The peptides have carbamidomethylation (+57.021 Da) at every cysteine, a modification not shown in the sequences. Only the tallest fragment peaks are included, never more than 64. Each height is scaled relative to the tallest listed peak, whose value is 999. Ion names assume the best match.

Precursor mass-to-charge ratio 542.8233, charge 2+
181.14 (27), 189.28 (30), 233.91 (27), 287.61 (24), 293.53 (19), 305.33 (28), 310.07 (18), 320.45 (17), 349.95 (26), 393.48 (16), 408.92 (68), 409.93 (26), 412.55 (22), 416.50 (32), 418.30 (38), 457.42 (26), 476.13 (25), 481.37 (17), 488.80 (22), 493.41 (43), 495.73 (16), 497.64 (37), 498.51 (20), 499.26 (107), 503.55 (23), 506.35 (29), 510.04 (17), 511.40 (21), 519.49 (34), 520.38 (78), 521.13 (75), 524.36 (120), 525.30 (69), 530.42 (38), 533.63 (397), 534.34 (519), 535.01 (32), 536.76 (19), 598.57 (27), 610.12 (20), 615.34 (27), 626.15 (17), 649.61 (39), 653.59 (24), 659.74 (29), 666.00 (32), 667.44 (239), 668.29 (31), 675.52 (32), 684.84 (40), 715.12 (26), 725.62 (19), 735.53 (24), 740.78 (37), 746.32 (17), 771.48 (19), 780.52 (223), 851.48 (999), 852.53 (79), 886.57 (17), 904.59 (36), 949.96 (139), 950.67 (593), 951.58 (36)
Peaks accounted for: y1 (181.14), b3 (305.33), b4 (418.30), y4-H2O (520.38), b5-NH3 (530.42), p-H2O(2+) (533.63), y5 (667.44), y5+i (668.29), y6 (780.52), y7 (851.48), y7+i (852.53), b8 (904.59), y8 (950.67), y8+i (951.58)
ID: K(+6.02)VALEEVER(+6.02)
Posterior probability: 99%
PTMs: a heavy SILAC label on K1 and a heavy SILAC label on R9
Formula: C34[13C]12H81N13O16
Calculated monoisotopic mass: 1083.6327 Da
Cleavages seen: 5 of 8
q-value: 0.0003
Species: Mus musculus
Order not fixed by the main ion series: E5-E8

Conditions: Species: Mus musculus. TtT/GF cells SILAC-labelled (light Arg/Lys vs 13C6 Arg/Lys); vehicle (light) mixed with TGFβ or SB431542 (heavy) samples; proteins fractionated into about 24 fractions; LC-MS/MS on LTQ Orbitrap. Sample conditions: strain: TtT/GF; material: cultured cells; silac mix: vehicle (light) and TGFβ (heavy); fraction: fraction 6. Digestion: trypsin. What were the spectra measured on? LTQ Orbitrap. Fragments were measured at unit resolution, so match them within 0.5 m/z.